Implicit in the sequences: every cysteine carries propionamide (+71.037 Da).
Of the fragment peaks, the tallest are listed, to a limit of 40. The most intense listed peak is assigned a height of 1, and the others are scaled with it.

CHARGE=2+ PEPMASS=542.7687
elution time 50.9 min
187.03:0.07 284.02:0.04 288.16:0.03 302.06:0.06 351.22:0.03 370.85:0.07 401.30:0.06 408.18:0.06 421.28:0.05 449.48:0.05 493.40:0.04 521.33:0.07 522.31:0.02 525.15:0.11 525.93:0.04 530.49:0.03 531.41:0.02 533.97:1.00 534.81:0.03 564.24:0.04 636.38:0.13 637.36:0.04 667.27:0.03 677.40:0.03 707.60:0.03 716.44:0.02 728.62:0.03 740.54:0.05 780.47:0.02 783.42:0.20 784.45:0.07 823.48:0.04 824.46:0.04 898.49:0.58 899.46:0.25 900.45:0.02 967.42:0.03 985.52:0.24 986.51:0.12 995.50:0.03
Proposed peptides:
  VSDFDLGGFK: firm
Molecular formula: C50H73N11O16
Mass error: -0.8 ppm
Matched intensity: 80%
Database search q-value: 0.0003
Peak annotations: 533.97 parent-H2O++, 898.49 y8, 899.46 y8 isotope, 985.52 y9, 783.42 y7, 636.38 y6, 986.51 y9 isotope, 187.03 b2, 521.33 y5, 784.45 y7 isotope, 408.18 y4, 302.06 b3, 421.28 a4, 637.36 y6 isotope, 564.24 b5, 493.40 y9++, 677.40 b6, 967.42 y9-H2O, 351.22 y3, 522.31 y5 isotope, 716.44 b7-H2O

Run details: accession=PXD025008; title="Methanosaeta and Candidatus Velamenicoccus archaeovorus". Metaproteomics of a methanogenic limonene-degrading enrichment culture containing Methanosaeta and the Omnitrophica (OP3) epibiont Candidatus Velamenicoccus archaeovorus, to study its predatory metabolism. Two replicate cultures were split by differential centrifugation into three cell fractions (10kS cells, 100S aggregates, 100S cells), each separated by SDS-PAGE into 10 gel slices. Experimental condition: run type: fraction series; organism: Methanosaeta and Candidatus Velamenicoccus archaeovorus (enrichment culture); material: cells; medium: methanogenic medium with limonene as carbon source; extract: 10 000 S pellet (10kS cells); fraction: gel slice 10. Digestion was done with trypsin. The instrument in this experiment was LTQ Orbitrap Velos; ions were fragmented by CID. Fragment masses are of low resolution, good to about 0.5 m/z.